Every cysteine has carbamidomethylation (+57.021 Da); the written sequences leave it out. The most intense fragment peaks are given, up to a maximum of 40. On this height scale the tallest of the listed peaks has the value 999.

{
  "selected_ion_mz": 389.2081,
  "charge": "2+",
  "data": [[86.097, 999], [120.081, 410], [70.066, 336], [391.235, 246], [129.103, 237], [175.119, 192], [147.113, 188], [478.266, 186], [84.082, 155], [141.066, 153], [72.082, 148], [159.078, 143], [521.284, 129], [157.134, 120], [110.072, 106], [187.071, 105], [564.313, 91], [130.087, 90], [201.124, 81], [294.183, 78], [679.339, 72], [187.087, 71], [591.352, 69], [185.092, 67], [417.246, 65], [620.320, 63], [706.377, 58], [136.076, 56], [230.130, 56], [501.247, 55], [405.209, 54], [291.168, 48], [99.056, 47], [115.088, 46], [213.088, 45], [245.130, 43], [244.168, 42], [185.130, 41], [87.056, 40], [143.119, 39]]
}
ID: ADISPFK
Confidence in the match: 99%
Mods: none
Monoisotopic mass: 776.4069 Da
Cleavages seen: 6 of 6
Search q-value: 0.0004
Observed mass: 776.402 Da
Order not shown by the fragments: none
Assignments: 70.066 (immonium P) | 84.082 (immonium K-NH3) | 86.097 (immonium L/I) | 120.081 (immonium F) | 129.103 (y1-H2O) | 130.087 (y1-NH3) | 147.113 (y1) | 159.078 (a2) | 185.092 (int(SP)) | 187.071 (b2) | 201.124 (int(IS)) | 245.130 (int(PF)) | 294.183 (y2) | 391.235 (y3) | 478.266 (y4) | 591.352 (y5) | 706.377 (y6)

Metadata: Sample source (organism): Sordaria macrospora. Recorded for this sample: material: mycelium; medium: Sordaria Westergaard's medium with 50 nM biotin and 40 mg/L arginine; time: 4 days growth; treatment: biotin boost 10 µM, 30 min; extract: biotin affinity purification (Strep-Tactin). Digestion of the proteins employed trypsin. The instrument used was Q Exactive HF. Charge deconvolution was applied to those fragments whose charge was readable.